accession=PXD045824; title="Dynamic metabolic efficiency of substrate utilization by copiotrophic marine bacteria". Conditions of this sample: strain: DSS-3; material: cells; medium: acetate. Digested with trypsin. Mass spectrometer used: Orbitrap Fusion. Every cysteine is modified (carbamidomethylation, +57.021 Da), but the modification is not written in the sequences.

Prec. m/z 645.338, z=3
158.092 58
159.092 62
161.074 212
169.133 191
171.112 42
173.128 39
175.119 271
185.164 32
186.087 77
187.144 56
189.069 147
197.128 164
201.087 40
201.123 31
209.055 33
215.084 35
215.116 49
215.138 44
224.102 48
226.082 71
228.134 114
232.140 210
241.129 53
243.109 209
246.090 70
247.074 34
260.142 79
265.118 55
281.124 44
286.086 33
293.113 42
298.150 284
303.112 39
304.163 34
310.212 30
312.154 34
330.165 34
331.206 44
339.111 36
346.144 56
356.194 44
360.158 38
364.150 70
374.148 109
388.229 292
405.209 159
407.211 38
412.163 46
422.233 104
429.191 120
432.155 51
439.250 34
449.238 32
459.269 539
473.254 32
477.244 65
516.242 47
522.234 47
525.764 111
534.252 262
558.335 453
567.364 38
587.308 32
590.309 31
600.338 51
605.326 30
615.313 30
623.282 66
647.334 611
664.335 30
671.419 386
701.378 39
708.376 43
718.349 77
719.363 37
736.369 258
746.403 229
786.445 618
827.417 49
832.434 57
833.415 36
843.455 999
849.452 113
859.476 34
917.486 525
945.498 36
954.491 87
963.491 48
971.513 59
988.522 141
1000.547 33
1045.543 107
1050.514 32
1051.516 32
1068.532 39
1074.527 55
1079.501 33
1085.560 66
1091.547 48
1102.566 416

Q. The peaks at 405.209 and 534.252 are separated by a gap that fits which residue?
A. Measured gap 129.043 versus residue mass 129.043: a match to glutamate (E).

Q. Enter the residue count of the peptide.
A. 16 residues in total.

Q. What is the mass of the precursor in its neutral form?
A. 1932.992 Da, from (m/z − 1.00728) × 3.

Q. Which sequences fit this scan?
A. MKFDTIINQPVIETER
Probability: 0.99

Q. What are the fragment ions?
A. 175.119 [y1], 304.163 [y2], 405.209 [y3], 534.252 [y4], 647.334 [y5], 746.403 [y6], 843.455 [y7], 422.233 [y7^2], 971.513 [y8], 1085.560 [y9], 260.142 [b2], 407.211 [b3], 522.234 [b4], 623.282 [b5], 736.369 [b6], 849.452 [b7], 963.491 [b8], 1091.547 [b9], 158.092 [y1-NH3], 516.242 [y4-H2O], 954.491 [y8-NH3], 1068.532 [y9-NH3], 718.349 [b6-H2O], 832.434 [b7-NH3], 1074.527 [b9-NH3], 708.376 [a6], 310.212 [int PVI], 312.154 [int DTI-H2O], 330.165 [int DTI], 356.194 [int INQ], 364.150 [int FDT]
Probable co-eluting peptide: GMGGAMDLVAGVGR/2 at m/z 645.82, with 189.069 [b2], 232.140 [y2], 246.090 [b3], 303.112 [b4], 331.206 [y3], 374.148 [b5], 388.229 [y4], 459.269 [y5], 558.335 [y6], 671.419 [y7], 786.445 [y8], 917.486 [y9], 988.522 [y10], 1045.543 [y11], 1102.566 [y12]